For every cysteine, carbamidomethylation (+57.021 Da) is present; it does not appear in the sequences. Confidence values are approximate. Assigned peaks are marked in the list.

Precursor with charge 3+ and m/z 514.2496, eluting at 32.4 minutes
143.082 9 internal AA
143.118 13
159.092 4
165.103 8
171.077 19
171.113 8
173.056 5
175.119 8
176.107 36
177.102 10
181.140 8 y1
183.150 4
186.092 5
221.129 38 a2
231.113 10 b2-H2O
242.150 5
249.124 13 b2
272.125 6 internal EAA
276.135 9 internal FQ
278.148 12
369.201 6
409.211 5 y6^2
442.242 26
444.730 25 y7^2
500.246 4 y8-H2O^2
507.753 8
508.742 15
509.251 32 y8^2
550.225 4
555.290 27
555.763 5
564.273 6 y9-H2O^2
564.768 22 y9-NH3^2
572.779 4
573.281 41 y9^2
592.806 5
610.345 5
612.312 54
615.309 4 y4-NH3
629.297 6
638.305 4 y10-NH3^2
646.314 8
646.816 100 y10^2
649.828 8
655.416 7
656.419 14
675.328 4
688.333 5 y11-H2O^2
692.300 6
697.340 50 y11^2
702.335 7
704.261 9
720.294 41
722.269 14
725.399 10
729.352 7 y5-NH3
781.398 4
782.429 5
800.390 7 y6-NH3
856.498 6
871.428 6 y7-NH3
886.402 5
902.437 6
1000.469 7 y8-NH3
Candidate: FTFQEAANECR[Label:13C(6)]R[Label:13C(6)]
Confidence: 0.99
Elemental formula: C52[13C]12H97N21O21S; Precursor mass error: -1.4 ppm; Protein match: Aggrecan core protein (ACAN, P16112); Position in protein: 264-275; Stretches of unproven order: A7-R11

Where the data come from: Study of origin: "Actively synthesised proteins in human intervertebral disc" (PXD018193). In terms of species, the sample is from Homo sapiens. Experimental condition: material: nucleus pulposus; clinical group: adolescent idiopathic scoliosis (young, non-degenerated); treatment: ex vivo explant culture with heavy arginine and lysine in hypoxia (1% oxygen); time: 7 days; medium: arginine- and lysine-free alpha-MEM with 10% dialysed FBS, Arg6 and Lys4. Proteolysis was carried out with trypsin. Spectra were acquired by HCD fragmentation; the instrument was Orbitrap Fusion Lumos.